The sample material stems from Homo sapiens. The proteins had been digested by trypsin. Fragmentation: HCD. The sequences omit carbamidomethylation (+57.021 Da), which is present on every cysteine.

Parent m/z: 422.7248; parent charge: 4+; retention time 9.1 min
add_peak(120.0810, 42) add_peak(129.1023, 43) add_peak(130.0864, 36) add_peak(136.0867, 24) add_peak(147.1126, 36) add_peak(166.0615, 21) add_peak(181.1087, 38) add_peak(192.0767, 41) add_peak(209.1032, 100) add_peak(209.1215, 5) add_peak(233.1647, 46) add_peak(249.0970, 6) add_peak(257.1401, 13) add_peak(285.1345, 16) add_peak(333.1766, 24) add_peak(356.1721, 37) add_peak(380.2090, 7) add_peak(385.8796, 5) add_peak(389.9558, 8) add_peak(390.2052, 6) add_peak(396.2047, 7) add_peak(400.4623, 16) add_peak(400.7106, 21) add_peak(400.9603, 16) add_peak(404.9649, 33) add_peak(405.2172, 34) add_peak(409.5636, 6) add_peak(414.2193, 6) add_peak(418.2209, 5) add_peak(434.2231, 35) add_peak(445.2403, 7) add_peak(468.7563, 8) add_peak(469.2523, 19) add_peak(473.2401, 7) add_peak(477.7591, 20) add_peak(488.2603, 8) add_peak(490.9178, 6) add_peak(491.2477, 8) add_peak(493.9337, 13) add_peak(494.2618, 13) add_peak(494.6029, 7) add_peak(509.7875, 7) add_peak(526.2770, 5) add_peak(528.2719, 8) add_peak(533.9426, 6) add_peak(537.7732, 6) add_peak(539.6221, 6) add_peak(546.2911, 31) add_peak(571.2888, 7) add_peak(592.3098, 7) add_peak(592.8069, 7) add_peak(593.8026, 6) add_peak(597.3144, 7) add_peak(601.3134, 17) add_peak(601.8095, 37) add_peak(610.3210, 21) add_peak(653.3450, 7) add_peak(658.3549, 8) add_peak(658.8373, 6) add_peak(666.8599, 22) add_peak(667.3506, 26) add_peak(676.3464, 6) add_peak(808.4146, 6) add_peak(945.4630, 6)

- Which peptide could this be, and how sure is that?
  AHFIQHQRVHTGEK (secure)

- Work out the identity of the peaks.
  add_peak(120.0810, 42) [immonium F] add_peak(129.1023, 43) [y1-18] add_peak(130.0864, 36) [y1-17] add_peak(136.0867, 24) [unknown] add_peak(147.1126, 36) [y1] add_peak(166.0615, 21) [unknown] add_peak(181.1087, 38) [a2] add_peak(192.0767, 41) [unknown] add_peak(209.1032, 100) [b2] add_peak(209.1215, 5) [unknown] add_peak(233.1647, 46) [unknown] add_peak(249.0970, 6) [unknown] add_peak(257.1401, 13) [internal-HF-28] add_peak(285.1345, 16) [internal-HF] add_peak(333.1766, 24) [y3] add_peak(356.1721, 37) [b3] add_peak(380.2090, 7) [unknown] add_peak(385.8796, 5) [unknown] add_peak(389.9558, 8) [unknown] add_peak(390.2052, 6) [unknown] add_peak(396.2047, 7) [unknown] add_peak(400.4623, 16) [unknown] add_peak(400.7106, 21) [unknown] add_peak(400.9603, 16) [unknown] add_peak(404.9649, 33) [y13^4+] add_peak(405.2172, 34) [y7-17^2+] add_peak(409.5636, 6) [unknown] add_peak(414.2193, 6) [unknown] add_peak(418.2209, 5) [precursor-18^4+] add_peak(434.2231, 35) [y4] add_peak(445.2403, 7) [unknown] add_peak(468.7563, 8) [y8-18^2+] add_peak(469.2523, 19) [b4] add_peak(473.2401, 7) [unknown] add_peak(477.7591, 20) [y8^2+] add_peak(488.2603, 8) [unknown] add_peak(490.9178, 6) [unknown] add_peak(491.2477, 8) [unknown] add_peak(493.9337, 13) [y12^3+] add_peak(494.2618, 13) [unknown] add_peak(494.6029, 7) [unknown] add_peak(509.7875, 7) [unknown] add_peak(526.2770, 5) [internal-HFIQ] add_peak(528.2719, 8) [unknown] add_peak(533.9426, 6) [unknown] add_peak(537.7732, 6) [y9-17^2+] add_peak(539.6221, 6) [y13^3+] add_peak(546.2911, 31) [y9^2+] add_peak(571.2888, 7) [y5] add_peak(592.3098, 7) [unknown] add_peak(592.8069, 7) [unknown] add_peak(593.8026, 6) [unknown] add_peak(597.3144, 7) [b5] add_peak(601.3134, 17) [y10-18^2+] add_peak(601.8095, 37) [y10-17^2+] add_peak(610.3210, 21) [y10^2+] add_peak(653.3450, 7) [unknown] add_peak(658.3549, 8) [y11-17^2+] add_peak(658.8373, 6) [unknown] add_peak(666.8599, 22) [y11^2+] add_peak(667.3506, 26) [unknown] add_peak(676.3464, 6) [unknown] add_peak(808.4146, 6) [unknown] add_peak(945.4630, 6) [unknown]